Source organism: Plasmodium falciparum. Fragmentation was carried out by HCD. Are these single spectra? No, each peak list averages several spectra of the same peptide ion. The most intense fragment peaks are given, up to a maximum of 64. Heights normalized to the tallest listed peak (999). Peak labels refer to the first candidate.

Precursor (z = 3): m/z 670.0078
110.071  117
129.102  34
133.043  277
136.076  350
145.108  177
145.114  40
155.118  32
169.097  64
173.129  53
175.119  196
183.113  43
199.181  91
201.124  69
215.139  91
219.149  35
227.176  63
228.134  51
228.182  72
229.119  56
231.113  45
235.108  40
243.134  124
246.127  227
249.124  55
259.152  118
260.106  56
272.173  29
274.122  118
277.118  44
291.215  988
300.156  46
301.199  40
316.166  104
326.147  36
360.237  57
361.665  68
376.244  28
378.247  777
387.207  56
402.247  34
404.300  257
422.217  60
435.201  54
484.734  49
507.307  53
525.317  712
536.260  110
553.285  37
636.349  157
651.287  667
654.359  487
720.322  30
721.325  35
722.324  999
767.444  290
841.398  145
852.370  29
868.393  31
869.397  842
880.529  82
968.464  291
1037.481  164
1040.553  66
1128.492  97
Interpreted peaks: imm. C(cam) (133.043), imm. Y (136.076), cleaved tag (145.108), int. LL-CO (199.181), int. LE-CO (215.139), int. LL (227.176), int. FS (235.108), int. LE (243.134), int. C(+57.02)L-CO (246.127), int. EF-CO (249.124), b1 (259.152), int. VC(+57.02) (260.106), int. C(+57.02)L (274.122), int. EF (277.118), y1 (291.215), y2-H2O (360.237), y2 (378.247), int. C(+57.02)LL (387.207), b2 (422.217), y3-H2O (507.307), y3 (525.317), b3 (536.260), y4-H2O (636.349), b4 (651.287), y4 (654.359), b5 (722.324), y5 (767.444), a6 (841.398), b6-NH3 (852.370), b6 (869.397), y6 (880.529), b7 (968.464), y7 (1040.553), b8 (1128.492)
Peptide matches:
* (+144.10)-NYNDAFVC(+57.02)LLEFSK(+144.10) [confident]
Molecular formula: C86[13C]6H138N20[15N]2O26S; Theoretical neutral mass: 2007.0015 Da; Matched intensity: 82%; Bond coverage: 13 of 13